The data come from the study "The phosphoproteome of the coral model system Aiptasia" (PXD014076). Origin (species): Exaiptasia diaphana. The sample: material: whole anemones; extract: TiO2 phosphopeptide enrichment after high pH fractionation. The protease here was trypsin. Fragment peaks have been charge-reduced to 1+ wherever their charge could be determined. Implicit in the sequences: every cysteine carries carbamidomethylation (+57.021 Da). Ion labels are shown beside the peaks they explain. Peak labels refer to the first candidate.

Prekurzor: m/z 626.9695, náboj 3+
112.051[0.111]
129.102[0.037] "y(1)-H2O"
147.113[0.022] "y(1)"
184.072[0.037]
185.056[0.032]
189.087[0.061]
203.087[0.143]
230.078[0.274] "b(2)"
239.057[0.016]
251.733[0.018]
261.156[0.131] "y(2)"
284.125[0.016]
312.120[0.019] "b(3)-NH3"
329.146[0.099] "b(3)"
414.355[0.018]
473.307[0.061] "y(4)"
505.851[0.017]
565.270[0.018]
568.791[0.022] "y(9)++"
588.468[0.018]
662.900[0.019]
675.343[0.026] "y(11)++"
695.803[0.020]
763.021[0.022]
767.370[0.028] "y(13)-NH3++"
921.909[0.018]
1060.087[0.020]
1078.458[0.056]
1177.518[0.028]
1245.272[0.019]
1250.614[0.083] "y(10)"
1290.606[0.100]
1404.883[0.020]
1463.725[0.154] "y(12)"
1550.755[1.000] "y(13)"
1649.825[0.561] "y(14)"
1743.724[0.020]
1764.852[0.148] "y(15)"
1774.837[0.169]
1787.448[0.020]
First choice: NDVSNVNNRYDDVINK
Probability: 99%
Other contenders: none in contention
PTMs: none | Calculated mass: 1877.8868 Da | Precursor error: -0.1 ppm | Backbone bonds with an ion: 10 of 15 | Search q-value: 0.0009